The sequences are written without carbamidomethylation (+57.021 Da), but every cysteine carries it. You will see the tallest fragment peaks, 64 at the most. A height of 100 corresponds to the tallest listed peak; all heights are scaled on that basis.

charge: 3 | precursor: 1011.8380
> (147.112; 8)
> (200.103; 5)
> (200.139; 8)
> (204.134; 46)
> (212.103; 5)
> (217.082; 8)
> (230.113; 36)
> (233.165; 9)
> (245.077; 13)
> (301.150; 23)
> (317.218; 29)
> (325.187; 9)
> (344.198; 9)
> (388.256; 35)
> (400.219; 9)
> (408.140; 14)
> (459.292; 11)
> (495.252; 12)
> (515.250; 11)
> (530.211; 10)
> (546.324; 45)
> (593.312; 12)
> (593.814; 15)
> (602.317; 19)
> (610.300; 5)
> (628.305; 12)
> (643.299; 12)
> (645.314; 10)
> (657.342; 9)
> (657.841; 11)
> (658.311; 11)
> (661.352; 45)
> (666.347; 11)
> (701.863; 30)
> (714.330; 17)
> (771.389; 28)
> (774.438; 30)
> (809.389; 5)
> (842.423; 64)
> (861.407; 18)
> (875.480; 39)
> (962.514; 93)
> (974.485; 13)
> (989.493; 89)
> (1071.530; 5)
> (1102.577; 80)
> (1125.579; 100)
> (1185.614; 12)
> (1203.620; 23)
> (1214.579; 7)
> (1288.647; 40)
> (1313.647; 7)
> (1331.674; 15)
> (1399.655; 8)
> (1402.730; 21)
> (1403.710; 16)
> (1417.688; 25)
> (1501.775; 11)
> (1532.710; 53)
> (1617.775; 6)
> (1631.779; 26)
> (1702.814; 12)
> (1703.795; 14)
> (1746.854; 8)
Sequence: KPSSEELAFITQAVDEYYSTLDSAALGK - 99%
Molecular formula: C135H209N31O48
Calculated mass: 3032.4866 Da
Share of listed intensity explained: 84%
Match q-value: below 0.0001
Protein: Lipoprotein (Bd2531, Q6MK79)
Protein positions: 174-201
Taxon: Bdellovibrio bacteriovorus
Measured neutral mass: 3032.492 Da
Peak identities:
- y1, 147.112
- y2, 204.134
- y3, 317.218
- y4, 388.256
- y5, 459.292
- y6, 546.324
- y7, 661.352
- y8, 774.438
- y9, 875.480
- y10, 962.514
- y11, 1125.579
- y12, 1288.647
- y13, 1417.688
- y14, 1532.710
- y15, 1631.779
- y16, 1702.814
- b4, 400.219
- b7, 771.389
- b8, 842.423
- b9, 989.493
- b9(2+), 495.252
- b10, 1102.577
- b11, 1203.620
- b11(2+), 602.317
- b12, 1331.674
- b12(2+), 666.347
- b13, 1402.730
- b13(2+), 701.863
- b11-H2O, 1185.614
- b11-H2O(2+), 593.312
- b12-H2O(2+), 657.342
- QA internal, 200.103
- TQ-H2O internal, 212.103
- SE internal, 217.082
- TQ internal, 230.113
- DE internal, 245.077
- TQA internal, 301.150
- DEY internal, 408.140
- PSSEE internal, 530.211
- b11-H2O(2+)+i, 593.814
- b12-H2O(2+)+i, 657.841

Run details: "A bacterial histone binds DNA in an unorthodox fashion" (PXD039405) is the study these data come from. The sample: organism: Bdellovibrio bacteriovorus; material: cells; extract: whole cell extract; method: Q Exactive, HCD, 120 min gradient. Cleavage enzyme: trypsin. Peptides were fragmented with HCD.